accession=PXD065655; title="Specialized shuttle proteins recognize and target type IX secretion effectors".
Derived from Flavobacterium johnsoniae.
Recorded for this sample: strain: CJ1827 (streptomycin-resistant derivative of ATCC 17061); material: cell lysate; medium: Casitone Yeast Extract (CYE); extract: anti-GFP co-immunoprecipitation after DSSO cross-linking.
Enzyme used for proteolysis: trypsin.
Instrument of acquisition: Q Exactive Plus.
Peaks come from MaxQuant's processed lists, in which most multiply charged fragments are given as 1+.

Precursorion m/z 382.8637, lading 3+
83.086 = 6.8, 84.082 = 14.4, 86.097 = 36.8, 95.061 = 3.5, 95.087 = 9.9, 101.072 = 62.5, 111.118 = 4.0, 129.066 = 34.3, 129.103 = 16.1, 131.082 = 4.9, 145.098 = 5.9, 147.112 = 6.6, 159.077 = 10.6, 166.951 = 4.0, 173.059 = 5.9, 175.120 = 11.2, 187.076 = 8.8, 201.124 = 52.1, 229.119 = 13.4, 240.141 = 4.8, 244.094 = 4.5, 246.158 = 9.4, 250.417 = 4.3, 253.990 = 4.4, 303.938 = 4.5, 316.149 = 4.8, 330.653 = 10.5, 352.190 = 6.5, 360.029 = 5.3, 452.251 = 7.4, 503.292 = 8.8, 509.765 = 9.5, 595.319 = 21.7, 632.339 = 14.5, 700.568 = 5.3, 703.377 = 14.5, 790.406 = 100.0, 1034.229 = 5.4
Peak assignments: y7 (790.406), a2 (101.072), internal-LS (201.124), imm(L/I) (86.097), b2 (129.066), y5 (632.339), y6 (703.377), imm(K-17) (84.082), internal-DL (229.119), y1 (175.120), internal-SA (159.077), y9^2 (509.765), y2 (246.158), y4 (503.292), y8^2 (452.251), y6^2 (352.190), internal-SA-28 (131.082), internal-DLS (316.149), b3 (244.094)
Rank 1: GADLSAEEKAR
Match probability: 99%
Alternatives: none close
Modifications: none
Monoisotopic mass: 1145.5677 Da
Precursor error: +1.4 ppm
Backbone bonds with an ion: 8 of 10
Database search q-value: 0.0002
Source protein: Hexosaminidase (SAMN05444388_10225, A0A1M5ICL6)
Taxon: Flavobacterium johnsoniae
Measured neutral mass: 1145.569 Da
Residues whose order the peaks leave open: G1-A2, E8-K9